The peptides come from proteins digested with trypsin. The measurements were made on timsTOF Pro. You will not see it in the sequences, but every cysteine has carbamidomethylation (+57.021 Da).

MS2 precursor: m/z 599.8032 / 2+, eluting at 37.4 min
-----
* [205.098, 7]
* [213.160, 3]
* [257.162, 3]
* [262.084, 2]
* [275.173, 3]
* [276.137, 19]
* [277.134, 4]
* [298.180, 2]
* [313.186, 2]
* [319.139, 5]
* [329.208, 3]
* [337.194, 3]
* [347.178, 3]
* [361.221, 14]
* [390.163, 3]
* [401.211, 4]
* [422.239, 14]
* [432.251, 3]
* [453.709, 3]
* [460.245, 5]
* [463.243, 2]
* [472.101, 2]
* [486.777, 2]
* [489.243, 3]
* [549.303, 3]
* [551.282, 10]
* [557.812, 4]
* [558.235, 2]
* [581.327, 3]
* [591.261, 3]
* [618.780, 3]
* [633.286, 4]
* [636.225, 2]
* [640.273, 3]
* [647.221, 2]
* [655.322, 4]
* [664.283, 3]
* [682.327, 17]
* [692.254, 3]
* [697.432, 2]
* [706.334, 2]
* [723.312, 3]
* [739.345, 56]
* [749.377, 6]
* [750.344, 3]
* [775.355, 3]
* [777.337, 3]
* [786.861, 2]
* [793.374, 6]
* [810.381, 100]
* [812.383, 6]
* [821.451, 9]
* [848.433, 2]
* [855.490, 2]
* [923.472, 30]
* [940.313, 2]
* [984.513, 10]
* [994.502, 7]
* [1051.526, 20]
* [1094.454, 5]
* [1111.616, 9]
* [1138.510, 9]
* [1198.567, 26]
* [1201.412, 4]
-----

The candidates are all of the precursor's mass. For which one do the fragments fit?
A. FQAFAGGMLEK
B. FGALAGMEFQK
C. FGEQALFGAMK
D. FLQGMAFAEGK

B
The b and y ions that match come to 4 for A, 11 for B, 4 for C and 3 for D.

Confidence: near certain, 99%
Marked peaks: 205.098 (b2) | 257.162 (y2-H2O) | 275.173 (y2) | 276.137 (b3) | 313.186 (GALA internal) | 422.239 (y3) | 489.243 (y9-NH3++) | 551.282 (y4) | 682.327 (y5) | 739.345 (y6) | 810.381 (y7) | 923.472 (y8) | 994.502 (y9) | 1051.526 (y10)